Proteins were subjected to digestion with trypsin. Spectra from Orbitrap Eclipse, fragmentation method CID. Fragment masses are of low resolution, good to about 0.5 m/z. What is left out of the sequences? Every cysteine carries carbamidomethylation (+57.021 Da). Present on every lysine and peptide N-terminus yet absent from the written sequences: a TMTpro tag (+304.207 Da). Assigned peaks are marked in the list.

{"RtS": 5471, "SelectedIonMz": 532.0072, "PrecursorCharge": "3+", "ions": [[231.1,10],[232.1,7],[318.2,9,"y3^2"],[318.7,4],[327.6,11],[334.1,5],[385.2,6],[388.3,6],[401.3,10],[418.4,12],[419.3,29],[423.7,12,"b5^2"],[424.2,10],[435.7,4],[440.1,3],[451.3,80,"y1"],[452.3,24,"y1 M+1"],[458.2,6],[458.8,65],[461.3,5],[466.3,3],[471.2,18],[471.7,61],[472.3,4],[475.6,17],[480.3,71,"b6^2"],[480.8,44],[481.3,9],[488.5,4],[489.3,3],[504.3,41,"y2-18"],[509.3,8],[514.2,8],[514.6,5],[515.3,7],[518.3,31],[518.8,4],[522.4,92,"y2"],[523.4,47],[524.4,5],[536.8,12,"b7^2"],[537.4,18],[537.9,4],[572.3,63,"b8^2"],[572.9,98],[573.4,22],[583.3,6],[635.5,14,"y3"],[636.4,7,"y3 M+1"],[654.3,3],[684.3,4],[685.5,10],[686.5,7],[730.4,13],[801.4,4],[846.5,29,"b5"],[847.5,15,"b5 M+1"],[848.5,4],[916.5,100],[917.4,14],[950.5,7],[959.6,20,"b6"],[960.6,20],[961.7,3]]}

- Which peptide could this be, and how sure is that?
  EILEGLIAK
Certainty: confident
Alternative assignments: n/a

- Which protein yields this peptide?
  Kinase protein (KY5_6289, A0A291QIF5), residues 60 to 68.